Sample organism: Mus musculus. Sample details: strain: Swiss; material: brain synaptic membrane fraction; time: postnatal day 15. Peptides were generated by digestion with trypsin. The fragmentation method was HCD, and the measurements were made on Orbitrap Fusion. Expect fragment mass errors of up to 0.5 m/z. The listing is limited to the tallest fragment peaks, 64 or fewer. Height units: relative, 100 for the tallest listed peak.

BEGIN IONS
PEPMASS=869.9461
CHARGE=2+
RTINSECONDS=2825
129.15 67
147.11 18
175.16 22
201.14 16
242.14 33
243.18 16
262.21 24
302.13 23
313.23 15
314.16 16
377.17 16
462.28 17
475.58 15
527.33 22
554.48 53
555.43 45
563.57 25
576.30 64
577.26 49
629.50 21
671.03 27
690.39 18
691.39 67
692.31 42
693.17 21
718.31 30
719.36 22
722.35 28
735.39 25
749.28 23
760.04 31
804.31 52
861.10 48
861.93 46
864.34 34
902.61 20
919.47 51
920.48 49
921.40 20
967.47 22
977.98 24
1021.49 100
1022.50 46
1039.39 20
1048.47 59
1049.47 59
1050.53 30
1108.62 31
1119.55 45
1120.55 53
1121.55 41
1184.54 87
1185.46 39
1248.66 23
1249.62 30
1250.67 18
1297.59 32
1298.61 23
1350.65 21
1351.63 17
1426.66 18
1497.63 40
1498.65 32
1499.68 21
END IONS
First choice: KLAELYGEIESERTT, 0.99
PTMs: none | Elemental formula: C75H123N19O28 | Calculated monoisotopic mass: 1737.8785 Da | Mass error: -0.5 ppm | Explained intensity: 32% | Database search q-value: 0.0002 | Protein match: Cadherin 18 (Cdh18, E9Q9Q6) | Taxon: Mus musculus | Neutral mass: 1737.878 Da | Order not shown by the fragments: K1-L2, G7-I9, E10-E12
Peak assignments:
242.14 b2
313.23 b3
377.17 y3
527.33 a5
690.39 a6
718.31 b6
722.35 y6
749.28 y13^2
760.04 b13^2
861.10 precursor-H2O^2
1021.49 y9
1022.50 y9+i
1184.54 y10
1185.46 y10+i
1297.59 y11
1298.61 y11+i
1426.66 y12
1497.63 y13
1498.65 y13+i